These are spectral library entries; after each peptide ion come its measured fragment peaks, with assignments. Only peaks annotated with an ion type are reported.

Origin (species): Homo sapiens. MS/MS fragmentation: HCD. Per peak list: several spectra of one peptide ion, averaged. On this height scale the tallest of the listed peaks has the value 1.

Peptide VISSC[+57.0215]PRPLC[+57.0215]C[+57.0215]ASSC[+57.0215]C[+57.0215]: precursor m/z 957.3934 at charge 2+
133.043 ... 0.67 immonium C(cam);
157.061 ... 0.04 int. SS-H2O;
175.072 ... 0.03 int. SS;
179.049 ... 0.67 y1;
185.165 ... 0.75 a2;
201.124 ... 0.05 int. IS;
213.160 ... 0.39 b2;
220.075 ... 0.07 int. SC[+57.0215]-CO;
230.060 ... 0.04 int. SC[+57.0215]-H2O;
248.070 ... 0.43 int. SC[+57.0215];
254.162 ... 0.03 int. PR;
282.182 ... 0.03 b3-H2O;
300.193 ... 0.11 b3;
301.097 ... 0.04 int. C[+57.0215]AS-H2O;
317.092 ... 0.24 int. SSC[+57.0215]-H2O;
319.107 ... 0.03 int. C[+57.0215]AS;
321.069 ... 0.30 y2-H2O;
335.103 ... 0.10 int. SSC[+57.0215];
339.080 ... 1.00 y2;
369.214 ... 0.06 b4-H2O;
392.107 ... 0.03 int. C[+57.0215]C[+57.0215]A;
408.102 ... 0.03 y3-H2O;
426.112 ... 0.23 y3;
495.133 ... 0.03 y4-H2O;
513.145 ... 0.12 y4;
584.182 ... 0.05 y5;
684.272 ... 0.03 y11²⁺;
800.411 ... 0.16 b7;
982.552 ... 0.09 a9;
1010.548 ... 0.10 b9;
1142.583 ... 0.03 a10;
1170.579 ... 0.05 b10;
1302.612 ... 0.05 a11;
1330.620 ... 0.03 b11;
1331.614 ... 0.03 b11 iso1;
1367.535 ... 0.30 y11;
1373.652 ... 0.15 a12;
1401.644 ... 0.11 b12;
1402.648 ... 0.13 b12 iso1;
1460.683 ... 0.12 a13;
1488.680 ... 0.15 b13;
1527.564 ... 0.05 y12;
1528.564 ... 0.06 y12 iso1;
1547.714 ... 0.13 a14;
1575.709 ... 0.09 b14;
1576.709 ... 0.11 b14 iso1;
1614.602 ... 0.05 y13;
1615.593 ... 0.06 y13 iso1;
1701.629 ... 0.15 y14;
1702.632 ... 0.18 y14 iso1
Conf.: 99%